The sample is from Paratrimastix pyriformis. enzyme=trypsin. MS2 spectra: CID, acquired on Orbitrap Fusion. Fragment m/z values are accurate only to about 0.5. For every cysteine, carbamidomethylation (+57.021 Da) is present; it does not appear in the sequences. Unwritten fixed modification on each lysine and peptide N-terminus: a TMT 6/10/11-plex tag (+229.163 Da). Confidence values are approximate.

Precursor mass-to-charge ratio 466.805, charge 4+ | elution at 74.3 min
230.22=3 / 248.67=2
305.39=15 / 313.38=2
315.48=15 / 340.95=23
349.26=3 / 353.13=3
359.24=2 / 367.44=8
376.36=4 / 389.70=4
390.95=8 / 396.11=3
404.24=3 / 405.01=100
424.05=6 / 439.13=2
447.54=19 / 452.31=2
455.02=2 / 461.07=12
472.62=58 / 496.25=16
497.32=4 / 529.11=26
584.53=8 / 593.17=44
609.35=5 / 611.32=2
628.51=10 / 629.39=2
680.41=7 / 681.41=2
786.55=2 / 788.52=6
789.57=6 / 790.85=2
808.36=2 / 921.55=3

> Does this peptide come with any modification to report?
No, none.

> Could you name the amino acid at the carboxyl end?
K (lysine).

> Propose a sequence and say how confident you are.
EHLAQLPIKK
Estimated probability: 99%

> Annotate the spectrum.
305.39 b3++, 340.95 b4++, 353.13 y5+++, 367.44 y2++, 376.36 y1, 405.01 b5++, 424.05 y3++, 461.07 b6++, 472.62 y4++, 496.25 b2, 497.32 b2 iso1, 529.11 y5++, 593.17 y6++, 609.35 b3, 628.51 y7++, 680.41 b4, 681.41 b4 iso1, 808.36 b5, 921.55 b6